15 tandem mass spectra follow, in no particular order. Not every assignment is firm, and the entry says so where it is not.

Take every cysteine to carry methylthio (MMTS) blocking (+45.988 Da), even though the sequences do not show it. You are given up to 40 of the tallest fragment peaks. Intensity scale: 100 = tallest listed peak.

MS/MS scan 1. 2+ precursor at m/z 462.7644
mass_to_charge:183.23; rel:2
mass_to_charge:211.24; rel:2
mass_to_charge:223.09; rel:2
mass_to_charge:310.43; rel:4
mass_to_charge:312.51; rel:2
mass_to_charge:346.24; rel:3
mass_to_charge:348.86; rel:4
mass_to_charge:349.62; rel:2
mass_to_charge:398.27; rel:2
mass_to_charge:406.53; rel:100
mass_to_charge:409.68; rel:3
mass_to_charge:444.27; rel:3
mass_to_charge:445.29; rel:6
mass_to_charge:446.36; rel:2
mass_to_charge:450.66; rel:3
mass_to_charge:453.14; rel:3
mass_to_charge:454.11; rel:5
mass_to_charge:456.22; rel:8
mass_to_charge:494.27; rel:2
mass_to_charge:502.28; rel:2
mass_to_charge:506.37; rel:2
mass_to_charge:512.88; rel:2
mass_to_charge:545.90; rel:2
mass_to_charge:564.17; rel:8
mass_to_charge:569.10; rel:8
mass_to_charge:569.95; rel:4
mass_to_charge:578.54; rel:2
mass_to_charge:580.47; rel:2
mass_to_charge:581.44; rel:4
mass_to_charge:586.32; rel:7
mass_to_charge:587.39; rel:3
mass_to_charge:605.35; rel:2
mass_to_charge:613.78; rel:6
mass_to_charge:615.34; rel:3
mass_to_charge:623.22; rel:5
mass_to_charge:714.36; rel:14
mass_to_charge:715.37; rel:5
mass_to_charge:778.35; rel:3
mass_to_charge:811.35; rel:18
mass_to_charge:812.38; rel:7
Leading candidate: LPQYIYK
Confidence: fairly high
Annotation:
a_2 183.23
b_2 211.24
y_6++ 406.53
b_4 502.28
y_4 586.32
b_5 615.34
y_5 714.36
y_5 M+1 715.37
b_6 778.35
y_6 811.35
y_6 M+1 812.38

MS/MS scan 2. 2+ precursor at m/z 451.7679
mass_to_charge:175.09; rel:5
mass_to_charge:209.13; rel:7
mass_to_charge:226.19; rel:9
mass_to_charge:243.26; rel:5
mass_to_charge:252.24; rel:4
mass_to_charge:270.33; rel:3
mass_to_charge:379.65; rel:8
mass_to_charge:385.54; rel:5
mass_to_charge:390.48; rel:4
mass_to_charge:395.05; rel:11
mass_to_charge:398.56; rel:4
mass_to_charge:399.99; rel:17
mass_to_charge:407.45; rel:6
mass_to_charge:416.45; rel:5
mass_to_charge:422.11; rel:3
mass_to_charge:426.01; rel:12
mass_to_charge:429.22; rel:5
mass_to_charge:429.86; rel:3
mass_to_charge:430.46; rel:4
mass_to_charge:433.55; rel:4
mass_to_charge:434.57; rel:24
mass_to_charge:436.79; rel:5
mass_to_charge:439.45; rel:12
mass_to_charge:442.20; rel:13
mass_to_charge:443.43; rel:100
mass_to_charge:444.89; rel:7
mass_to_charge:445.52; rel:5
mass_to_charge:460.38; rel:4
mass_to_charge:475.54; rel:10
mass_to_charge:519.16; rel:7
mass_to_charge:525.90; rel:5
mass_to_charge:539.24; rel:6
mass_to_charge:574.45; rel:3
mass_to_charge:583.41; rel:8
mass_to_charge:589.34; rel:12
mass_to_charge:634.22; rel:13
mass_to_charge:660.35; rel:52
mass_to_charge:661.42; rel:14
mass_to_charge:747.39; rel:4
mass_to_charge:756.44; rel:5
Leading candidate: NKAEVTLK
Confidence: fairly high
Annotation:
b_2-NH3 226.19
y_7++ 395.05
b_4-NH3 426.01
y_4-H2O 442.20
y_4 460.38
y_5 589.34
y_6 660.35
y_6 M+1 661.42
b_7 756.44

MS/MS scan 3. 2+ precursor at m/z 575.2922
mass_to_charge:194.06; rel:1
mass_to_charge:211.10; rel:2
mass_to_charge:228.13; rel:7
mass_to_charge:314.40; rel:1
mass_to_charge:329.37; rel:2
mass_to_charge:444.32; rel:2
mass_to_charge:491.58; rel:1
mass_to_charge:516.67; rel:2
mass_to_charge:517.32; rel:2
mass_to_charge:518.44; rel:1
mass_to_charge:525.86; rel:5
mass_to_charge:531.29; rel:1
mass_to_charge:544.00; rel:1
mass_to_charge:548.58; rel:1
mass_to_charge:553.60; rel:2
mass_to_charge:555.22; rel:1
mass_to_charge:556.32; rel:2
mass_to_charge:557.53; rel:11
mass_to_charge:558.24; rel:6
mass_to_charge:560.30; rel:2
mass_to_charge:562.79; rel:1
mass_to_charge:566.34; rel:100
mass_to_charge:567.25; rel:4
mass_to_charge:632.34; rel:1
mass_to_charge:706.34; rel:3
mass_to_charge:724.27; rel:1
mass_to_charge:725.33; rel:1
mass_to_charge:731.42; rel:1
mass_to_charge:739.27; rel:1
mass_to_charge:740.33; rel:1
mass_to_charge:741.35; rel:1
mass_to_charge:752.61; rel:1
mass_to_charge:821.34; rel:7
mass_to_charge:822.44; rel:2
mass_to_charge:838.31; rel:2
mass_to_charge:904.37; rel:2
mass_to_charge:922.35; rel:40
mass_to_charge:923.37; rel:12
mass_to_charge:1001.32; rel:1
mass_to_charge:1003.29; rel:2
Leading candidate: VQTDEPSFVK
Confidence: fairly high
Annotation:
b_2-NH3 211.10
y_9-H2O++ 516.67
y_9++ 525.86
y_5-NH3 560.30
parent-H2O++ 566.34
y_6 706.34
y_7 821.34
y_7 M+1 822.44
y_8 922.35
y_8 M+1 923.37

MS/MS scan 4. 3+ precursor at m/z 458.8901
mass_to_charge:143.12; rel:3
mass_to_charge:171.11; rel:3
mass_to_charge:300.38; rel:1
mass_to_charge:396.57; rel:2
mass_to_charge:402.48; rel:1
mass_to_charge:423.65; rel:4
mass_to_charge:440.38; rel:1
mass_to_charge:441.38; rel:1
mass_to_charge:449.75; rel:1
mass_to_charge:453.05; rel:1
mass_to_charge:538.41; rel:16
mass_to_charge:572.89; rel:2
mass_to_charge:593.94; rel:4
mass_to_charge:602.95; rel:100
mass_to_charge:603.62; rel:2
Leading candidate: GIEFSEFCLKR
Confidence: low
Annotation:
a_2 143.12
b_2 171.11
y_8++ 538.41
y_9-H2O++ 593.94
y_9++ 602.95

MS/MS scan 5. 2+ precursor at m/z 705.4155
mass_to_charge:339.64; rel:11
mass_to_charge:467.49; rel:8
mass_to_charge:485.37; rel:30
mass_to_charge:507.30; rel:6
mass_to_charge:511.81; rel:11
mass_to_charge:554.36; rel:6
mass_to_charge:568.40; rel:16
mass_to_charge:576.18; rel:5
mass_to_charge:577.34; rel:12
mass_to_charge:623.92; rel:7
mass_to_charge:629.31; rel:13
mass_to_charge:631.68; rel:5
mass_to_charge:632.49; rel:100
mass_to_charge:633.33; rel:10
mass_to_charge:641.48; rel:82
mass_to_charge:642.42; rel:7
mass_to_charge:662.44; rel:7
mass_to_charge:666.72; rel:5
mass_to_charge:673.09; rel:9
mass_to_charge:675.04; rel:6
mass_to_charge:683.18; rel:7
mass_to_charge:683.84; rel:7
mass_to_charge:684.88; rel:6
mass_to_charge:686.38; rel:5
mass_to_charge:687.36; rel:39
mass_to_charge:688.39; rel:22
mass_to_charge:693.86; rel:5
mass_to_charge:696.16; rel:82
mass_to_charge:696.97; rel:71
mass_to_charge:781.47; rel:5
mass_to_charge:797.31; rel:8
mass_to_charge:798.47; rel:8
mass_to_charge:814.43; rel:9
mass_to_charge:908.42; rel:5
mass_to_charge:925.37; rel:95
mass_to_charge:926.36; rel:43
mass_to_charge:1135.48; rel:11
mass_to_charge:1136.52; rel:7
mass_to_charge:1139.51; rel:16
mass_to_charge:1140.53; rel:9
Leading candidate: NRPSSSPAKPLKK
Confidence: high
Annotation:
y_4 485.37
b_10++ 511.81
b_11++ 568.40
b_6 629.31
b_12++ 632.49
parent-H2O++ 696.16
y_7 781.47
b_8 797.31
b_9-NH3 908.42
b_9 925.37
b_9 M+1 926.36
b_11 1135.48
b_11 M+1 1136.52
y_11 1139.51
y_11 M+1 1140.53

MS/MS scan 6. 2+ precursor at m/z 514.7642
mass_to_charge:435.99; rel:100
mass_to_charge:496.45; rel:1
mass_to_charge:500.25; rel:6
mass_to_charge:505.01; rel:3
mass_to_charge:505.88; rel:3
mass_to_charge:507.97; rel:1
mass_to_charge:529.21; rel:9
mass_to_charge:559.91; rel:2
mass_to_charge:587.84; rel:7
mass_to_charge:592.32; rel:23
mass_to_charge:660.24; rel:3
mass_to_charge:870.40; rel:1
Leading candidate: SAPLMPGAER
Confidence: medium
Annotation:
y_8++ 435.99
b_5 500.25
parent-H2O++ 505.88
y_5 529.21
y_6 660.24

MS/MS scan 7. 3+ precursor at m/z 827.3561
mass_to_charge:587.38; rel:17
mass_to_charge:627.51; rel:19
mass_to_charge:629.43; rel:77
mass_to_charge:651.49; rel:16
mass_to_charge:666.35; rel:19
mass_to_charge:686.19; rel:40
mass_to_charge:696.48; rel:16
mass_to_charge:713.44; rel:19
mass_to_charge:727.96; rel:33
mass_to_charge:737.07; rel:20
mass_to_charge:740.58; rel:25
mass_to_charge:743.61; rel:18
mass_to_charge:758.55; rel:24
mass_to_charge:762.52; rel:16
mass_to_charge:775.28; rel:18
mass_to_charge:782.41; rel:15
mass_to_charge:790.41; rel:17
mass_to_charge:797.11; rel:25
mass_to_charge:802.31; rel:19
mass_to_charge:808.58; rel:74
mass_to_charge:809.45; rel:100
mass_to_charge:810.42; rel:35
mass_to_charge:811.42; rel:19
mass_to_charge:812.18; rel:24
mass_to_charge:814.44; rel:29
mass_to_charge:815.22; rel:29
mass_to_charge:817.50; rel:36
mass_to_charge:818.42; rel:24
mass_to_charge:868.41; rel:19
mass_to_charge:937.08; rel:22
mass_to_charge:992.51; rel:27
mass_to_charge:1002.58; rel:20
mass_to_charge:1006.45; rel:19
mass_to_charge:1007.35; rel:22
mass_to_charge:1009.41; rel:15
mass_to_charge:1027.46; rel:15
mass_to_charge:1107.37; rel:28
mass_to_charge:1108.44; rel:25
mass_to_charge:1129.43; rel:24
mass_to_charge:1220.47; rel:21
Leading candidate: no peptide assigned

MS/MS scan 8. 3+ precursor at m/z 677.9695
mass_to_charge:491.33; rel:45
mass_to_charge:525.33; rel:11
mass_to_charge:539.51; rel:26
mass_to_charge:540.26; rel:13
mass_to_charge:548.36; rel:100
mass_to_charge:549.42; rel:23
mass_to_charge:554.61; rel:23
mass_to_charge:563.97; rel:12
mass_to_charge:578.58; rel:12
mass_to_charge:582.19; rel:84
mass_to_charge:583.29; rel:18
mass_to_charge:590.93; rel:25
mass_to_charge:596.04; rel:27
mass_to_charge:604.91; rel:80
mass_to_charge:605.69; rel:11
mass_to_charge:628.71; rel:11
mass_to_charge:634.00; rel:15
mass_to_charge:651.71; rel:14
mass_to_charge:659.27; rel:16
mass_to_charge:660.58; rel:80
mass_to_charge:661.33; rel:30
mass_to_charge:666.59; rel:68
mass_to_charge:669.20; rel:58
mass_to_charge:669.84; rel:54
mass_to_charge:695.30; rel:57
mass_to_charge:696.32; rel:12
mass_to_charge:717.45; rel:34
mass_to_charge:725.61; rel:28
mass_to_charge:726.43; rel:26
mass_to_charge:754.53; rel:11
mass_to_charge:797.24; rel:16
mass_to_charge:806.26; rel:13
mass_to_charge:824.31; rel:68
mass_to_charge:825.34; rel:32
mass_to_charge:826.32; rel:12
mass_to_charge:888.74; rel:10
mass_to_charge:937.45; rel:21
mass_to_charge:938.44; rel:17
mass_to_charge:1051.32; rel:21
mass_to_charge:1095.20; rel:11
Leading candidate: no confident match

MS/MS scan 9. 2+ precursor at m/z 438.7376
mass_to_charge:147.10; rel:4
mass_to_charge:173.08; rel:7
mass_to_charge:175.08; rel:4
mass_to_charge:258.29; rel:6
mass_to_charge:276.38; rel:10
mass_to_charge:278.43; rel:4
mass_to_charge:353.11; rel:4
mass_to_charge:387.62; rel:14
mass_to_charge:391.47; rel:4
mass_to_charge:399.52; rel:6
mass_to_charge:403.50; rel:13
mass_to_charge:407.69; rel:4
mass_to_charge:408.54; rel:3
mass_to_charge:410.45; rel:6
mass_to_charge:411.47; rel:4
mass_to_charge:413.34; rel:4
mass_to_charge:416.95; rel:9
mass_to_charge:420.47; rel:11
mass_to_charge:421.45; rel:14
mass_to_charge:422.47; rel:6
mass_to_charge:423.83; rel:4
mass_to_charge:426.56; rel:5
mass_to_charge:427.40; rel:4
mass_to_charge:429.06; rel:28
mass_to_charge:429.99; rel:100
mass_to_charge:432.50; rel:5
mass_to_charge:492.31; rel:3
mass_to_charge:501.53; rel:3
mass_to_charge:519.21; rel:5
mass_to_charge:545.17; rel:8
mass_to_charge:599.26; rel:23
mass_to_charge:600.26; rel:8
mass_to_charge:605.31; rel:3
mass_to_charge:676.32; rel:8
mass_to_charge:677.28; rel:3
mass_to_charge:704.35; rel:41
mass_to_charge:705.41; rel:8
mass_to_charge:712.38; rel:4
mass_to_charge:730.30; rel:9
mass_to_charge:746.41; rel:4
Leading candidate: ATGQQLMK
Confidence: medium
Annotation:
y_1 147.10
b_2 173.08
y_7++ 403.50
parent-H2O++ 429.99
y_4 519.21
b_6 599.26
b_6 M+1 600.26
y_6 704.35
y_6 M+1 705.41
b_7-H2O 712.38
b_7 730.30

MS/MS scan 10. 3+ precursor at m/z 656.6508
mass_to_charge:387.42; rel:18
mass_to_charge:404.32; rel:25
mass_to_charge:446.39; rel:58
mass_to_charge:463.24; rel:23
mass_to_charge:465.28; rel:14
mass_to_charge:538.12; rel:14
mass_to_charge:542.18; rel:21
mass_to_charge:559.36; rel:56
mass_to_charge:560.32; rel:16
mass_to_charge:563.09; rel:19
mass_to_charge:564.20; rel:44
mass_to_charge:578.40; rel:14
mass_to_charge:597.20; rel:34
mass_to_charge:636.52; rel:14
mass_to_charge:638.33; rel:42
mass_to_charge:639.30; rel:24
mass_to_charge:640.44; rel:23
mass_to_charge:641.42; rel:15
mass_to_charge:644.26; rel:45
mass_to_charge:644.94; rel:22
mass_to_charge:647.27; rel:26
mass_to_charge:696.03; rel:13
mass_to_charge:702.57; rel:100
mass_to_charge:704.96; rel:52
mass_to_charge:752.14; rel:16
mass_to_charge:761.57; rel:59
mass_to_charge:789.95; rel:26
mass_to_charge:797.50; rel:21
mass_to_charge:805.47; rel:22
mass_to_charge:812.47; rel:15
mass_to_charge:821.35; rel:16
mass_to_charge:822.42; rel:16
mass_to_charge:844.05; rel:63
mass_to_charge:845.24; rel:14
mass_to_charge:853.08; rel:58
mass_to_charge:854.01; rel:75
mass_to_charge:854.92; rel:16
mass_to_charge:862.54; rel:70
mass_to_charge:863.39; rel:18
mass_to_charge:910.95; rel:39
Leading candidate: no reliable match

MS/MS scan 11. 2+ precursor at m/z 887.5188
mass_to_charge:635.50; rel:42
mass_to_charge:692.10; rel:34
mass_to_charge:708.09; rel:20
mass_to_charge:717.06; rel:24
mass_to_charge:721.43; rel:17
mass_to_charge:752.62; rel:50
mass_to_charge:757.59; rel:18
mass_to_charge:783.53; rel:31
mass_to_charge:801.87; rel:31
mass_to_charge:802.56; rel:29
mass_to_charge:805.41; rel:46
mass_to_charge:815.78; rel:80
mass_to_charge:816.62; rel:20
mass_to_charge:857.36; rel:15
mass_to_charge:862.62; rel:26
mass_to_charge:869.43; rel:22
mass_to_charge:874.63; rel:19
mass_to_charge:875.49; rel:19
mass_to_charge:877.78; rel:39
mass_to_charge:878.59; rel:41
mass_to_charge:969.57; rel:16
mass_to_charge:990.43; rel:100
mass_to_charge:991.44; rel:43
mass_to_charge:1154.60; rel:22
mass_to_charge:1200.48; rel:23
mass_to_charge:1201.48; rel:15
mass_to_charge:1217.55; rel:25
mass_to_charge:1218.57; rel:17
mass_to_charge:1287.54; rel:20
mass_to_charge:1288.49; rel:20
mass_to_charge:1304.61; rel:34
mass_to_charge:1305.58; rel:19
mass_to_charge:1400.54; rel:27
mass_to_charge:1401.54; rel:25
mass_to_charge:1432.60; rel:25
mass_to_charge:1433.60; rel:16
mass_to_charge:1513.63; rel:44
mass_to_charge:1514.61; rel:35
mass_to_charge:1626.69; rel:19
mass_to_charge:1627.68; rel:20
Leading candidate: no peptide assigned

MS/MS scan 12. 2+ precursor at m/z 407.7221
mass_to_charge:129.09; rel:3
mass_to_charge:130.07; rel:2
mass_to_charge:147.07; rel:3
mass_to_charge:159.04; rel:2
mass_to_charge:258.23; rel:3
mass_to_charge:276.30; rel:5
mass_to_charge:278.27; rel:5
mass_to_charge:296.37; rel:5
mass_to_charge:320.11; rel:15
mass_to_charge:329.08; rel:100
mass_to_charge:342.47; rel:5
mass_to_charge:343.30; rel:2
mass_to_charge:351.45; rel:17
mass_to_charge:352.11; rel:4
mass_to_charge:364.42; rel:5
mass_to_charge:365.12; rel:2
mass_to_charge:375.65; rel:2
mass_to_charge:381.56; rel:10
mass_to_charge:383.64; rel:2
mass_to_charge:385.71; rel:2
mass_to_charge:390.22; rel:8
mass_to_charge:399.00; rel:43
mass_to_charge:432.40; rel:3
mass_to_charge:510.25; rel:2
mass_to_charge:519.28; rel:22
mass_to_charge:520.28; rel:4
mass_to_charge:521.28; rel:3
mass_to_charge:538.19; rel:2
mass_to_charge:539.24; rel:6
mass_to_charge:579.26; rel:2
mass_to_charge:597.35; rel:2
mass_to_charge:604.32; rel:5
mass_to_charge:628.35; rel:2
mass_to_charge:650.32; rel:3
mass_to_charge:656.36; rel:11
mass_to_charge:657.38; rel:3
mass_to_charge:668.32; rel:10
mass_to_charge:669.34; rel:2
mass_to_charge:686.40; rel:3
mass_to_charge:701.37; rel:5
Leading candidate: SAHSTLAK
Confidence: fairly high
Annotation:
y_1-H2O 129.09
y_1 147.07
b_2 159.04
y_6++ 329.08
b_4-H2O 365.12
parent-H2O++ 399.00
y_4 432.40
y_5 519.28
y_5 M+1 520.28
b_6-H2O 579.26
b_6 597.35
b_7-H2O 650.32
y_6 656.36
y_6 M+1 657.38
b_7 668.32
b_7 M+1 669.34

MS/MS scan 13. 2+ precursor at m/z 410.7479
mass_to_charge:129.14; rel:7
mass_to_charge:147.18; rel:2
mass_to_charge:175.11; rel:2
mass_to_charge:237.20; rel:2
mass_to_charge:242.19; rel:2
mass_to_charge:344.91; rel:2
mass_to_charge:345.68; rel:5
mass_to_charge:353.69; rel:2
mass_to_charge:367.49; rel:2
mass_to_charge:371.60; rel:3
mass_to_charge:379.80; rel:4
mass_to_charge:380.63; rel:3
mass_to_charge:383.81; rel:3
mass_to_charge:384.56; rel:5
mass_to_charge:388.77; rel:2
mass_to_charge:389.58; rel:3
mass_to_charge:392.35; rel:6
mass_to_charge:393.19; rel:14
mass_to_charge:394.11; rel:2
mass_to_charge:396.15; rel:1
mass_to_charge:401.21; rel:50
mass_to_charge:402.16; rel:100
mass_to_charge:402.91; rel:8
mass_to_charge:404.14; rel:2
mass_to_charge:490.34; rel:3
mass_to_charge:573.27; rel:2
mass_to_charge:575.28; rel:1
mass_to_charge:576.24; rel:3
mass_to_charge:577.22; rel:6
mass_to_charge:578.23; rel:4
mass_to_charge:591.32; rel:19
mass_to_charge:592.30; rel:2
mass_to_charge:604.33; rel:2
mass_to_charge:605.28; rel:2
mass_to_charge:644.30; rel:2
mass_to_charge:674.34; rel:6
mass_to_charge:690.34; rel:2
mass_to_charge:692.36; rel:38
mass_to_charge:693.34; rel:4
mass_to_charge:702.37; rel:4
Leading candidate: KTTTLTR
Confidence: fairly high
Annotation:
y_1 175.11
parent-H2O++ 402.16
y_4 490.34
y_5 591.32
y_5 M+1 592.30
y_6-H2O 674.34
y_6 692.36
y_6 M+1 693.34

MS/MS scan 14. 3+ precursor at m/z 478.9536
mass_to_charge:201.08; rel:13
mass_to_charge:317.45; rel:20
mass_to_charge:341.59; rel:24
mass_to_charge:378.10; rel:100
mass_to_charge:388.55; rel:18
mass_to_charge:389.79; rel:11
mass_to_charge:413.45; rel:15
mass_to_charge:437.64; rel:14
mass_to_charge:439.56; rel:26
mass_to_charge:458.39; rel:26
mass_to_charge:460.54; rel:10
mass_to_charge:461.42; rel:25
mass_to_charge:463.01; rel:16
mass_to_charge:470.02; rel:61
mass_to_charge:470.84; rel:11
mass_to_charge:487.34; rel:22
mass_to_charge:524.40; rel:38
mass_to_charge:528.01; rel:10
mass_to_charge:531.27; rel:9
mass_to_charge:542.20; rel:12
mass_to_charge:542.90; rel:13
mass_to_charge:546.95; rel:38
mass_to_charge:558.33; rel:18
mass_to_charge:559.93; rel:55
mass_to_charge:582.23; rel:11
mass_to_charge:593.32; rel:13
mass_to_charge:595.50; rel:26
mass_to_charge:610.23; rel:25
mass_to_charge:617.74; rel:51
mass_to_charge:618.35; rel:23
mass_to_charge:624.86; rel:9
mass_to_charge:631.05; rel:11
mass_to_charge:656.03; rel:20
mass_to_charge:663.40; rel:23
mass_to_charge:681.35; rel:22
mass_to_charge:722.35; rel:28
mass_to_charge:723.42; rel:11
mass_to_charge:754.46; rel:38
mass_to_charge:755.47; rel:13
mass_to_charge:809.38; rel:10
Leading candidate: not identified

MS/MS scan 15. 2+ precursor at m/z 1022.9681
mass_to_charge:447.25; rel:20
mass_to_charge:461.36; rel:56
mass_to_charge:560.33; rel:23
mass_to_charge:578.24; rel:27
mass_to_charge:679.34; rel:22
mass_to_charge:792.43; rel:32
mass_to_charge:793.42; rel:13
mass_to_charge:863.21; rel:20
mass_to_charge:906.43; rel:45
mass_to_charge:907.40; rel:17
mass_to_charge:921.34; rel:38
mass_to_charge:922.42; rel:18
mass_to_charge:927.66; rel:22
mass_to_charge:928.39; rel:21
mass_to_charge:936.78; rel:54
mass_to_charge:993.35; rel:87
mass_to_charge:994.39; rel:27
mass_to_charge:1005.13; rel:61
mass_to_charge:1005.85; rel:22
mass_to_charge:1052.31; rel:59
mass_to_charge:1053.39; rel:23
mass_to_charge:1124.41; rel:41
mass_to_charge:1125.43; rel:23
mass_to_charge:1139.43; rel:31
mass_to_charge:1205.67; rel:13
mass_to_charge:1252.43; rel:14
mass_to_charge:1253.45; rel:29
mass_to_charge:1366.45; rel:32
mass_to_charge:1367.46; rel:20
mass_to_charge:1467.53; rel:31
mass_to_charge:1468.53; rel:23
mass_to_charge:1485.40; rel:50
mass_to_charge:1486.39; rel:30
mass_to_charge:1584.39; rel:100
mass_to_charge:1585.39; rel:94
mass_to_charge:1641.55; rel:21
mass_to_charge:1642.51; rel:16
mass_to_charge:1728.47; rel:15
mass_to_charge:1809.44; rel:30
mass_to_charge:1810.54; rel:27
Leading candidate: no reliable match

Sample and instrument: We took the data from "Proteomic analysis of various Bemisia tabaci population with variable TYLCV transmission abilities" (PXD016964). Sample species: Bemisia tabaci. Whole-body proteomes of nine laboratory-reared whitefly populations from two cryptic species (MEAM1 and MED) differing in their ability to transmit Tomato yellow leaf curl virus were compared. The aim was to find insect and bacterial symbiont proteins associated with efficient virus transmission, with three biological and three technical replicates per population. Adults ground in liquid nitrogen, TCA-acetone precipitation, urea solubilisation, DTT reduction, MMTS blocking, trypsin digestion, SPE desalting; nanoLC C18 on LTQ Orbitrap Velos, top-10 DDA, triplicate injections with blanks. Experimental condition: material: whole adult insects; medium: cotton seedlings. Proteolysis: trypsin. Acquisition was done on LTQ Orbitrap Velos. Fragments were measured at unit resolution, so match them within 0.5 m/z.